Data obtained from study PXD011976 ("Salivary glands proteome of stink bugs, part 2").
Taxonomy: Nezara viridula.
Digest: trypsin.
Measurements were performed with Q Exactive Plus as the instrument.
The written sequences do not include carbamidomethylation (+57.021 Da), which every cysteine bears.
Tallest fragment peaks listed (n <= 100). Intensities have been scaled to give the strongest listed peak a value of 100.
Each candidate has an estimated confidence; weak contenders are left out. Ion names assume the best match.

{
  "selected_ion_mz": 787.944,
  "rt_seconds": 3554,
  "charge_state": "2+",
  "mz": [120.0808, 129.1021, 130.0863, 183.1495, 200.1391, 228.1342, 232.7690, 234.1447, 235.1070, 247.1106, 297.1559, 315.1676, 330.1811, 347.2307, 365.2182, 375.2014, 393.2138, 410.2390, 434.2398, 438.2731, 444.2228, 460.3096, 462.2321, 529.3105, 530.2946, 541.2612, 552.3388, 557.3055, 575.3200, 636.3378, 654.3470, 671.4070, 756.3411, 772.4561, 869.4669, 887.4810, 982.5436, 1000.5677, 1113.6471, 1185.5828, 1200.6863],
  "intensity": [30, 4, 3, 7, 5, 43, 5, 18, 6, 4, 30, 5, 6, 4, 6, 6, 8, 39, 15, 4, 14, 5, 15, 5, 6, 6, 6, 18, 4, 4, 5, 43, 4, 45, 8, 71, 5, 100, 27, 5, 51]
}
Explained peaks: y2 +SK 234.1447, y3 +L 347.2307, y4 +L 460.3096, y6 +PN 671.4070, y7 +T 772.4561, y8 +D 887.4810, y9 +L 1000.5677, y10 +I 1113.6471, y11 +S 1200.6863, b3 +GGI 228.1342, b4 +F 375.2014, b5 +S 462.2321, b6 +I 575.3200, y1-H2O 129.1021, y1-NH3 130.0863, y8-H2O 869.4669, y9-H2O 982.5436, b5-H2O 444.2228, b6-H2O 557.3055, a3 200.1391, a5 434.2398, internal FS 235.1070, internal PNLL 438.2731, imm. F 120.0808
Likeliest peptide: GGIFSILDTPNLLSK
Confidence: 99%
Theoretical neutral mass: 1573.8716 Da
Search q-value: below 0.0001
Organism: Nezara viridula